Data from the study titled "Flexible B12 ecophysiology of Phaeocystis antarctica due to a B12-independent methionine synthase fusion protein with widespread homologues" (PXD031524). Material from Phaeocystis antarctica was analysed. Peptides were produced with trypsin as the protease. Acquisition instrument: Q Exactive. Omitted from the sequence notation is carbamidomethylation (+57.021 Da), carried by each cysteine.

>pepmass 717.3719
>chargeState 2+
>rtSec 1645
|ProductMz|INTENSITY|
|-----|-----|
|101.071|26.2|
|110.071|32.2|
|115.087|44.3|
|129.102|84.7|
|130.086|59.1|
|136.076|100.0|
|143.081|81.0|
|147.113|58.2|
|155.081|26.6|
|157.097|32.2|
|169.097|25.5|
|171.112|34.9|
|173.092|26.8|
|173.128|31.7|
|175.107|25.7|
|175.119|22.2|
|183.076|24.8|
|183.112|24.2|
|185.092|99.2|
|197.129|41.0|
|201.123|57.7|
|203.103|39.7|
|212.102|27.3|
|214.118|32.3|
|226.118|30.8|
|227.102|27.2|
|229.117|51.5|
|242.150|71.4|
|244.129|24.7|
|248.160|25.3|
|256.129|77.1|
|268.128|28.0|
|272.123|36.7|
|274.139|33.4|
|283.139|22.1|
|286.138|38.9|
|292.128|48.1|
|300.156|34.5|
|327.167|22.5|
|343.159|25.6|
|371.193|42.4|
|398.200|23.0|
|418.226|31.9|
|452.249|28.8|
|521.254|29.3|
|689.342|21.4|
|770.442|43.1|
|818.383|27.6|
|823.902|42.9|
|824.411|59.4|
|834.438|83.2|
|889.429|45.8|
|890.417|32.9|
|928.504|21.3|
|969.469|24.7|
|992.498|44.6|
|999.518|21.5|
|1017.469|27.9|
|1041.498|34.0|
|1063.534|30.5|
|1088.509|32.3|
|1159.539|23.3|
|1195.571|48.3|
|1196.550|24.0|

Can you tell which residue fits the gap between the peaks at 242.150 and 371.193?
A residue mass of 129.043, that of glutamate (E), matches the observed gap of 129.043.

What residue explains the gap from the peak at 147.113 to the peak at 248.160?
Gap of 101.047 observed, consistent with residue mass 101.048 for threonine (T).

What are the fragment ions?
147.113,y1 +K
248.160,y2 +T
834.438,y7
992.498,y9 +GT
1063.534,y10 +A
143.081,b2 +AA
242.150,b3 +V
371.193,b4 +E
129.102,y1-H2O
130.086,y1-NH3
770.442,y7-CH4SO
928.504,y9-CH4SO
115.087,a2
256.129,int GTP
300.156,int AVE
327.167,int AGTP
101.071,immonium Q

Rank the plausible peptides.
AAVEAGTPM[Oxidation]QTLTK (confident, 99%)

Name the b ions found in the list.
b2, b3 and b4.

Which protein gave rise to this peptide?
anthranilate phosphoribosyltransferase (PANT1444_LOCUS11811, A0A7S0HR39), residues 332 to 345.

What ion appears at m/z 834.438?
The ion y7 accounts for m/z 834.438: the last 7 residues (PMQTLTK), charge 1+.